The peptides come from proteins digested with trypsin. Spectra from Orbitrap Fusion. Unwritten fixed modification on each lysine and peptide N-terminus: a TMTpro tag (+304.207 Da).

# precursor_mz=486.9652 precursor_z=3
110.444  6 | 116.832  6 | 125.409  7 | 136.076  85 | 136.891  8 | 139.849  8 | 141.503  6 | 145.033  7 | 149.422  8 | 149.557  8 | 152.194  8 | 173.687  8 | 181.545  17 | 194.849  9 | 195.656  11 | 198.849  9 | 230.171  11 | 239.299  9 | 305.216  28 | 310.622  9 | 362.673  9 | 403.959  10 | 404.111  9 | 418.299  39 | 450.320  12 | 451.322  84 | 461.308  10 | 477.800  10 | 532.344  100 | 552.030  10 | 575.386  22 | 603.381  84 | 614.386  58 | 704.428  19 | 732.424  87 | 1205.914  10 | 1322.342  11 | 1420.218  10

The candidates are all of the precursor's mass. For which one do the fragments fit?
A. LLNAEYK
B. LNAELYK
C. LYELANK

Result: B, LNAELYK. b and y ion matches: 3 for A, 6 for B and 2 for C.

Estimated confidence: secure
What each peak is: imm. Y (136.076), tag ion (305.216), b1+ (418.299), y1+ (451.322), b2+ (532.344), a3+ (575.386), b3+ (603.381), y2+ (614.386), a4+ (704.428), b4+ (732.424)